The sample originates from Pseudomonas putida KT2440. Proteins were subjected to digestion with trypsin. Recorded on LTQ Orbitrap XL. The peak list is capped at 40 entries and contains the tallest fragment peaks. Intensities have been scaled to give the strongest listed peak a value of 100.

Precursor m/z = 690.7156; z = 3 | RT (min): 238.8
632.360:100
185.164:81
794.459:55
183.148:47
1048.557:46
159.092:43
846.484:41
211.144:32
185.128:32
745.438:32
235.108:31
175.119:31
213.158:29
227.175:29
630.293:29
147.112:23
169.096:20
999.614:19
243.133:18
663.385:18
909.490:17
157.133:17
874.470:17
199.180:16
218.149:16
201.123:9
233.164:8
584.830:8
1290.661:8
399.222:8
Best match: LALGGPATVEISDTISEVVAK
Confidence: fairly high, 90%
Calculated monoisotopic mass: 2069.1256 Da | Mass error: -0.3 ppm | Explained intensity: 46% | Backbone bonds with an ion: 9 of 20 | From protein: Surface adhesion protein (PP_0168, Q88RG2) | Residues: 1264-1284 | Protein's organism: Pseudomonas putida | Measured neutral mass: 2069.125 Da | Residues whose order the peaks leave open: L1-A2, L3-V9, S12-D13, S16-V19
Annotated peaks: 632.36 y6, 1048.56 y10, 846.48 y8, 185.13 b2, 745.44 y7, 147.11 y1, 169.10 internal PA, 243.13 internal EI, 663.39 b8-H2O, 909.49 b10, 157.13 a2, 218.15 y2, 201.12 y2-NH3, 1290.66 y12, 399.22 internal EVVA